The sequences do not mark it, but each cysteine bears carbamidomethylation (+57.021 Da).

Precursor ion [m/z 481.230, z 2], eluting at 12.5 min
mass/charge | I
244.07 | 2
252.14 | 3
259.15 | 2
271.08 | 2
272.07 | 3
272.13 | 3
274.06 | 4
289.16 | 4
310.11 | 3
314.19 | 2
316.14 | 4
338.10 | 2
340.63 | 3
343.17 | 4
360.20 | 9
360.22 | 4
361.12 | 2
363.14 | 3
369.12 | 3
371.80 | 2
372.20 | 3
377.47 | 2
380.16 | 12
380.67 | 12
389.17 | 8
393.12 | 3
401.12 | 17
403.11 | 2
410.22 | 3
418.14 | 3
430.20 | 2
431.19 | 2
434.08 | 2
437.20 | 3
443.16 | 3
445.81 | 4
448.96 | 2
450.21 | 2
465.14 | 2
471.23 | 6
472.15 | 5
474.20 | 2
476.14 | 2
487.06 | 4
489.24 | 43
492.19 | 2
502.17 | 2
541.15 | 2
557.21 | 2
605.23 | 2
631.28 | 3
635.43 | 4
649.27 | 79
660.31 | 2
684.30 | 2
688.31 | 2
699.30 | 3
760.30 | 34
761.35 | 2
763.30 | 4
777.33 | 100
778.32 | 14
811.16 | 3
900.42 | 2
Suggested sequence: AIQCEANR (very high)
Modified residues: only the fixed ones
Formula: C37H64N14O14S
Monoisotopic mass: 960.4447 Da
Share of listed intensity explained: 65%
From protein: Ribonuclease T2 (CCNA_00030, A0A0H3C3L9)
Position in protein: 81-88
What each peak is: 289.16 (y2); 316.14 (y5-18^2+); 343.17 (y3-17); 360.20 (y3); 361.12 (int(CEA)); 380.16 (y6-18^2+); 389.17 (y6^2+); 437.20 (y7-17^2+); 471.23 (y4-18); 489.24 (y4); 649.27 (y5); 760.30 (y6-17); 777.33 (y6)

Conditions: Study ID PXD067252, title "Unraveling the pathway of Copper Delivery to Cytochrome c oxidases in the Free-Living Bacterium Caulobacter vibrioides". The sample analysed here came from Caulobacter vibrioides NA1000. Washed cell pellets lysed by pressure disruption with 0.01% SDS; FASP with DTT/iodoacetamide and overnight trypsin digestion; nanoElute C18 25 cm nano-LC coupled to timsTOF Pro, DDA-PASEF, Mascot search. Sample conditions: strain: NA1000; material: whole cells. Digest: trypsin. Mass spectrometer: timsTOF Pro.